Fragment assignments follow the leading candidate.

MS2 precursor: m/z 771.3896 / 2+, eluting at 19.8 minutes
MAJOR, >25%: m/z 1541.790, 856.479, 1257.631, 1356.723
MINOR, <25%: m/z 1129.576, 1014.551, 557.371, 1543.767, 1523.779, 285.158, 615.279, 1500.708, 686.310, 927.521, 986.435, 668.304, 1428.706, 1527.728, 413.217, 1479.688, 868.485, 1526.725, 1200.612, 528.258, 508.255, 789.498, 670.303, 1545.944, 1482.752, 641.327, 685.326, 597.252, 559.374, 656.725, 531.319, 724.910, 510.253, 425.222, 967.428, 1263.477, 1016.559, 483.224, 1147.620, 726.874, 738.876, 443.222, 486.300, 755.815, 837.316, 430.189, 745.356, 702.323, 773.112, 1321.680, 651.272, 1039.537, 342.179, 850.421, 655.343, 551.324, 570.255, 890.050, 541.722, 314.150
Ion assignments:
y(5): 557.371
y(8): 856.479
y(9): 927.521
y(10): 1014.551
y(11): 1129.576
y(12): 1200.612
y(13): 1257.631
y(14): 1356.723
b(3): 285.158
b(4): 342.179
b(5): 413.217
b(7): 615.279
b(8): 686.310
b(8)-H2O: 668.304
b(11)-H2O: 967.428
prec: 1541.790
Candidate: NAVGADSAPSDPITVK 90%
Mods: none
Chemical formula: C65H108N18O25
Mass error: -5.6 ppm
Matched intensity: 69%
Source protein: Ubiquitin-like 1-activating enzyme E1A (AM587_10007850, W2NHS1)
Protein's organism: Phytophthora nicotianae
Precursor neutral mass: 1540.765 Da
Residues the ladder does not order: N1-A2, P9-D11, P12-K16

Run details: The sample is from Phytophthora nicotianae. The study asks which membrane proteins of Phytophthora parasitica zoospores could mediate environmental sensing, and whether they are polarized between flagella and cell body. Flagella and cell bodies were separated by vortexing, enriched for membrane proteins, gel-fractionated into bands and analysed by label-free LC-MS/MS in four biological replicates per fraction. Recorded for this sample: material: zoospore flagella membrane fraction; time: zoospore stage; medium: V8 liquid medium, then 2% water agar for 7 days, zoospores released in water; extract: membrane-enriched (Mem-PER), SDS-PAGE gel band in-gel tryptic digest. For digestion, trypsin was used. Instrument for these spectra: timsTOF Pro.